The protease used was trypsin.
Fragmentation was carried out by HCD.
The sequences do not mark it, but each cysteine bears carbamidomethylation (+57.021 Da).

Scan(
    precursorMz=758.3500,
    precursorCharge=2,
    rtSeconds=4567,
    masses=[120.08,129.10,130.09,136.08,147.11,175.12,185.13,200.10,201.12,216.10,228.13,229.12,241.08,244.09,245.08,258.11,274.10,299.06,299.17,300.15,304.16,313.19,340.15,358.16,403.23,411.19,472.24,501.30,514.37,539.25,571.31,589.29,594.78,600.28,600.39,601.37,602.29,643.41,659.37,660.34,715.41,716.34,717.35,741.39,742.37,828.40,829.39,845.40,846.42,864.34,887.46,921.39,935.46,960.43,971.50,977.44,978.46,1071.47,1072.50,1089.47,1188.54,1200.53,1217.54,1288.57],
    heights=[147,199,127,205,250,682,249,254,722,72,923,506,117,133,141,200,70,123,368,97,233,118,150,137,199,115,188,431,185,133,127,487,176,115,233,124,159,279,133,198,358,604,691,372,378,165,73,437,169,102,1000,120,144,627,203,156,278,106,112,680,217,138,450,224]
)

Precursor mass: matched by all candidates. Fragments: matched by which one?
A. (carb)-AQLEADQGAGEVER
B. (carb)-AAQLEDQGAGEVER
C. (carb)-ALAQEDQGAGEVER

Option C: (carb)-ALAQEDQGAGEVER. Matched b and y ions per candidate: 8 for A, 9 for B and 13 for C.

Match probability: 99%
Interpreted peaks: 175.12 [y(1)]; 304.16 [y(2)]; 403.23 [y(3)]; 589.29 [y(5)]; 660.34 [y(6)]; 717.35 [y(7)]; 845.40 [y(8)]; 960.43 [y(9)]; 1089.47 [y(10)]; 1217.54 [y(11)]; 1288.57 [y(12)]; 228.13 [b(2)]; 299.17 [b(3)]; 1071.47 [y(10)-18]; 258.11 [int AGE]; 313.19 [int LAQ]; 340.15 [int EVE-18]; 358.16 [int EVE]